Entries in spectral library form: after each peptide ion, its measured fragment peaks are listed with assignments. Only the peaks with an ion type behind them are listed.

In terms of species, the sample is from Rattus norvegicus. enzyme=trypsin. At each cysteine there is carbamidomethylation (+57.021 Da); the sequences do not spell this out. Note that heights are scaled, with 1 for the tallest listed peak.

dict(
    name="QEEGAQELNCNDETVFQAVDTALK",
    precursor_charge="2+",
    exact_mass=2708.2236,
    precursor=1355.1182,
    ms2=[(427.145, 1.00, "b4-NH3"), (498.181, 0.71, "b5-NH3"), (258.108, 0.65, "b2"), (241.081, 0.61, "b2-NH3"), (755.281, 0.60, "b7-NH3"), (992.537, 0.54, "y9"), (547.307, 0.54, "y5"), (717.411, 0.37, "y7"), (432.281, 0.37, "y4"), (187.071, 0.29, "internal EG"), (646.376, 0.25, "y6"), (147.112, 0.23, "y1"), (626.240, 0.23, "b6-NH3"), (260.196, 0.21, "y2"), (240.097, 0.21, "b2-H2O"), (200.103, 0.20, "internal AQ"), (129.102, 0.19, "y1-H2O"), (331.233, 0.18, "y3"), (845.470, 0.18, "y8"), (101.071, 0.16, "a1"), (257.123, 0.16, "internal GAQ"), (120.081, 0.16, "Imm-F"), (515.206, 0.15, "b5"), (386.166, 0.15, "internal EGAQ"), (129.066, 0.12, "internal GA"), (370.123, 0.12, "b3-NH3"), (276.133, 0.12, "internal FQ"), (371.191, 0.11, "internal QEL"), (270.107, 0.11, "internal DTA-H2O"), (1091.596, 0.11, "y10"), (288.118, 0.11, "internal DTA"), (828.439, 0.10, "y8-NH3"), (130.086, 0.10, "y1-NH3"), (1192.644, 0.10, "y11"), (504.150, 0.09, "internal NCND"), (275.080, 0.09, "internal NC"), (329.146, 0.09, "internal AQE"), (102.055, 0.09, "Imm-E"), (1321.684, 0.08, "y12")]
)
Chance of being right: 0.99